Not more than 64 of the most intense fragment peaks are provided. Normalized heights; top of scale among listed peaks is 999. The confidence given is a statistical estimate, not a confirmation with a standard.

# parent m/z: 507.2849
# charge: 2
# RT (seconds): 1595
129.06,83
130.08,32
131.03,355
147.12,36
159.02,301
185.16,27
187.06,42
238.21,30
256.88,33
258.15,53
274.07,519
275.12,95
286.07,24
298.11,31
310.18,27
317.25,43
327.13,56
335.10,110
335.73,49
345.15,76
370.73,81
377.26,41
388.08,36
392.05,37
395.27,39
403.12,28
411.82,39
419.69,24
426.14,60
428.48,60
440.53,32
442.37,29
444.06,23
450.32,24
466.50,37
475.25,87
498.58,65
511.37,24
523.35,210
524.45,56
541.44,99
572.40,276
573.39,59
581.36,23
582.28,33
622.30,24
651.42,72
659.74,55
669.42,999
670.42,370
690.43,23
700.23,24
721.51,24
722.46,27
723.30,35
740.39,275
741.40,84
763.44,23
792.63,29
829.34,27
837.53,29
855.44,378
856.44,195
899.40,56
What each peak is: 129.06 (y1-H2O), 131.03 (a2), 147.12 (y1), 159.02 (b2), 258.15 (y2-NH3), 274.07 (b3), 275.12 (y2), 327.13 (b4-H2O), 335.10 (y6^2), 345.15 (b4), 370.73 (y7^2), 475.25 (y4), 572.40 (y5), 573.39 (y5 13C), 651.42 (y6-H2O), 669.42 (y6), 670.42 (y6 13C), 722.46 (y7-H2O), 740.39 (y7), 741.40 (y7 13C), 837.53 (y8-H2O), 855.44 (y8), 856.44 (y8 13C)
Ranked matches:
* SADAPPSLKK	99%
Theoretical neutral mass: 1012.5553 Da | Precursor error: -0.1 ppm | Matched intensity: 73% | Cleavages seen: 7 of 9 | Neutral mass: 1012.555 Da

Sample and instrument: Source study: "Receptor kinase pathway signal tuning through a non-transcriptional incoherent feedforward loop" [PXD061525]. Organism of origin: Arabidopsis thaliana. The study asks how CLE45 peptide signalling through the receptor kinase BAM3 regulates its downstream effector MAKR5 in Arabidopsis vascular development. MAKR5-GFP was immunoprecipitated from wild-type or bam3-2 backgrounds after mock or CLE45 treatment in three experiments (roots, seedlings, VISUAL-assay cotyledons). Interactors and MAKR5 phosphorylation were analysed by LC-MS/MS. Sample conditions: treatment: CLE45 peptide; material: roots; dose: 20 nM; time: 3 h treatment; extract: anti-GFP immunoprecipitate, gel lane 15-250 kDa. For digestion, trypsin was used. These spectra were measured on Orbitrap Fusion. Fragments were measured at unit resolution, so match them within 0.5 m/z.